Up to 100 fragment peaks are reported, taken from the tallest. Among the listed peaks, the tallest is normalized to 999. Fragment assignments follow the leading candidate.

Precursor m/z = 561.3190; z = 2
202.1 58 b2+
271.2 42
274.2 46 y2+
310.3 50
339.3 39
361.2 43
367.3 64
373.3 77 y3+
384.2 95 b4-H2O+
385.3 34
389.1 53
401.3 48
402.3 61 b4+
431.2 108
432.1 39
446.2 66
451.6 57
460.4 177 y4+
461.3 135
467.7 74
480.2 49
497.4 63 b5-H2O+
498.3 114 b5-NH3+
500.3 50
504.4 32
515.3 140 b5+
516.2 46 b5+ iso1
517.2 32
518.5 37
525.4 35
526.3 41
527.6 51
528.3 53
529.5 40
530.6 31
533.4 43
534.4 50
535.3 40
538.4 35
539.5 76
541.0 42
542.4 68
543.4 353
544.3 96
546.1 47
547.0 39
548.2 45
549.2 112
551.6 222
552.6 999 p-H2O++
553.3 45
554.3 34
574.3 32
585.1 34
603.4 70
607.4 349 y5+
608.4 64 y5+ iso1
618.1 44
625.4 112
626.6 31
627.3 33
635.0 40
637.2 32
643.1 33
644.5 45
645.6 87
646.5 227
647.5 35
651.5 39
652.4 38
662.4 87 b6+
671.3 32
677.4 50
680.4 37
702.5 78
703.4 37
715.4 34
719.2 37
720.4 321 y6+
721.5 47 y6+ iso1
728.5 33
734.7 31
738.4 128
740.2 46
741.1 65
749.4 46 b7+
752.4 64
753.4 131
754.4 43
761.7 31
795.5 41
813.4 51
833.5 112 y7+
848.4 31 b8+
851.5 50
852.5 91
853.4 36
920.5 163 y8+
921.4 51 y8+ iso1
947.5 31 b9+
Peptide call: NSSLLFSVVR - confident
Calculated monoisotopic mass: 1120.6241 Da
Intensity explained: 40%
Bonds covered: 8 of 9

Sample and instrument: This one is from Magallana gigas. Gill mitochondria isolated; total proteins separated by 1D PAGE and in-gel trypsin digested (LTQ Orbitrap Classic), or phosphoproteins enriched with Pro-Q Diamond, short 1D PAGE cleanup, in-gel digestion, StageTips; C18 nanoLC, data-dependent CID MS/MS on LTQ Orbitrap Velos. Sample details: material: gill mitochondria; extract: phosphoprotein-enriched mitochondrial proteins. Enzymatic digestion was performed using trypsin. Fragment tolerance: 0.5 m/z.